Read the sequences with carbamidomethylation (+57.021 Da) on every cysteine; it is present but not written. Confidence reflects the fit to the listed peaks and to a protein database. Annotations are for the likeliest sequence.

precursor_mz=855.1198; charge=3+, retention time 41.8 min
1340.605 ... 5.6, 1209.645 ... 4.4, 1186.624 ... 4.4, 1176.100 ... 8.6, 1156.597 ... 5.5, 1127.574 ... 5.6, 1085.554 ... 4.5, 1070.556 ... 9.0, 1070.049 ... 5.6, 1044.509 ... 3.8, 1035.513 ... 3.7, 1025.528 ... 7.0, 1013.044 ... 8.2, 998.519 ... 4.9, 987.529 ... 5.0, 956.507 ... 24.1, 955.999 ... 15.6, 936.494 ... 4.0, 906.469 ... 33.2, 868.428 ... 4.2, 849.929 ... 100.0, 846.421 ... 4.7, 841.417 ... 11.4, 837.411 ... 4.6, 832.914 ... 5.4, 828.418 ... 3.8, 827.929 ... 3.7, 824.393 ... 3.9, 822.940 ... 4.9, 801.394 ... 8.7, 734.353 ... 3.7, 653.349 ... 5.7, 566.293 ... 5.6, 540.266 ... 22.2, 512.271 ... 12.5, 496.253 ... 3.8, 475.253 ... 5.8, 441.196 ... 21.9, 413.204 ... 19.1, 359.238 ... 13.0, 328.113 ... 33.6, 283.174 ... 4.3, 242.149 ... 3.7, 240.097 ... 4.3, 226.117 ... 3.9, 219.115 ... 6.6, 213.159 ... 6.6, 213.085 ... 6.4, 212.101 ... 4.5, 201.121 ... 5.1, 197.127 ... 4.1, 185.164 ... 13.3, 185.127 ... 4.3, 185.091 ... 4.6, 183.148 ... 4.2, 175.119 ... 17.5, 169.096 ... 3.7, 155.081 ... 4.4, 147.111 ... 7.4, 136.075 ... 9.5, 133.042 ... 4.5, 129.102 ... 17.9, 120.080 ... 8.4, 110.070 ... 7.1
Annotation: int(PG) = 155.08; y1 = 175.12; int(PD-CO) = 185.09; int(AL) = 185.13; a2 = 185.16; int(VP) = 197.13; int(PGG) = 212.10; int(PD) = 213.09; b2 = 213.16; int(PDD) = 328.11; y3 = 359.24; int(PDDI) = 441.20; int(PGGVNA) = 496.25; a5 = 512.27; b5 = 540.27; b6 = 653.35; y16^2+ = 801.39; y17-NH3^2+ = 841.42; y17^2+ = 849.93; y18^2+ = 906.47; y19^2+ = 956.00; y19^2+ iso1 = 956.51; y21^2+ = 1070.05; y21^2+ iso1 = 1070.56; y22^2+ = 1127.57; y23^2+ = 1176.10; b24-NH3^2+ = 1186.62
Best hit: LVPDDIVIPGGVNATNGTEARDALR
Estimated probability: 90%
Modifications: none | Formula: C109H183N33O38 | Theoretical neutral mass: 2562.3402 Da | Backbone bonds with an ion: 10 of 24 | Order taken from the database: L1-V2, G10-D22, A23-L24

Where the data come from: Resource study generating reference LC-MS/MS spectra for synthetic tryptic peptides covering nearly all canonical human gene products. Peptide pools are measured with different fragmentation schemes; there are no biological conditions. The sample: run type: standard. Fragmentation | HCD. Origin: chemical peptide synthesis.